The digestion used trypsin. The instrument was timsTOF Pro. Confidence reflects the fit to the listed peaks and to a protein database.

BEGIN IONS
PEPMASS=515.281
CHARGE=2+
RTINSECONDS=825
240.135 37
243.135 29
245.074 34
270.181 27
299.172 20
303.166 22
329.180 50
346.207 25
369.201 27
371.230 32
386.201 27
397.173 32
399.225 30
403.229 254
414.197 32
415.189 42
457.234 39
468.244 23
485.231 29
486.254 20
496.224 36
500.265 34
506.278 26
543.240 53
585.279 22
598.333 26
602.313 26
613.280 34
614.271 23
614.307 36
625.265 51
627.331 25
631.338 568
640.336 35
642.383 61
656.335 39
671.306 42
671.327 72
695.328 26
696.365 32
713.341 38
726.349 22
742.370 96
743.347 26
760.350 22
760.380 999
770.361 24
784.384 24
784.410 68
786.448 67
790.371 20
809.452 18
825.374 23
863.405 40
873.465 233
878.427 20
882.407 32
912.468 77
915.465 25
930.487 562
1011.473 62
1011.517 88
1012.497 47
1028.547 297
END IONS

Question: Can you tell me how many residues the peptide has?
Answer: 10 amino acid residues.

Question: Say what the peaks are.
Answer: 243.14 = int IE, 245.07 = int ED, 270.18 = b3, 299.17 = int LGQ, 329.18 = y3-NH3, 346.21 = y3, 371.23 = a4, 386.20 = y4-NH3, 399.23 = b4, 403.23 = y4, 414.20 = int DLGQ, 457.23 = y9-NH3(2+), 506.28 = parent-H2O(2+), 614.31 = y6-NH3, 627.33 = b6, 631.34 = y6, 742.37 = y7-H2O, 760.38 = y7, 873.47 = y8, 912.47 = y9-H2O, 930.49 = y9

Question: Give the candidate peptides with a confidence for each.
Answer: VGIEDLGQAK
Confidence: 0.99

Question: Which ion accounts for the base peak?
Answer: That's y7 at m/z 760.380, in other words the last 7 residues (EDLGQAK), charge 1+.

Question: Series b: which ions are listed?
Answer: b3, b4 and b6.

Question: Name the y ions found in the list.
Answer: y3, y4, y6, y7, y8 and y9.

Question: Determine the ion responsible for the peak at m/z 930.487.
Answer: m/z: 930.487 | Ion: y9 | Description: the last 9 residues (GIEDLGQAK), charge 1+